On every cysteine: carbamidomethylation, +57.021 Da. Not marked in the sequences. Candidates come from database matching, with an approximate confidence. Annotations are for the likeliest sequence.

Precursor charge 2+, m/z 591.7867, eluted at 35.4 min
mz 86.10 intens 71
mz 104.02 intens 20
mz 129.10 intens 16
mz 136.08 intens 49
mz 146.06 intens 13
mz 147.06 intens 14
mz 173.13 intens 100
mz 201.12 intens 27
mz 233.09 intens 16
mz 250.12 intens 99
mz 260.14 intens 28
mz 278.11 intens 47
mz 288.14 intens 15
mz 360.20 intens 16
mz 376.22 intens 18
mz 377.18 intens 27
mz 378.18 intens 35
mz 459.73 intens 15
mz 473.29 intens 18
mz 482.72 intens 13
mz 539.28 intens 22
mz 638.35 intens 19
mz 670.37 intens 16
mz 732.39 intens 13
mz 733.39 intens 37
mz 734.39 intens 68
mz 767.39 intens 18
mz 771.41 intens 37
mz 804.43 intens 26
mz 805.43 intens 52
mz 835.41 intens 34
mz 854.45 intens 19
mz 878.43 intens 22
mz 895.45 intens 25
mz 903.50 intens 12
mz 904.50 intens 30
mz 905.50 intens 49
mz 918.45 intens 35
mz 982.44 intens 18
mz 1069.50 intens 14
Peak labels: 86.10 (imm. L/I), 173.13 (a2), 201.12 (b2), 360.20 (y3), 473.29 (y4), 482.72 (y8-H2O^2), 670.37 (y6-CH4SO), 771.41 (y7-CH4SO), 835.41 (y7), 918.45 (y8-CH4SO), 982.44 (y8)
Rank 1: SIM[Oxidation]TNM[Oxidation]LNAR (confidence 0.90)
PTMs: oxidation on M3 and oxidation on M6 | Elemental formula: C46H83N15O17S2 | Mass error: +4.7 ppm | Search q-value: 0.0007 | Protein match: Peptidase, M16 family (PBR_1208, D8DZ96) | Protein positions: 310-319 | Precursor neutral mass: 1181.559 Da

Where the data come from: The sample was obtained from Segatella baroniae B14. Conditions of this sample: strain: B14; material: cells; medium: M2-B. Digestion: trypsin. Precursors were fragmented using HCD; instrument: Q Exactive HF.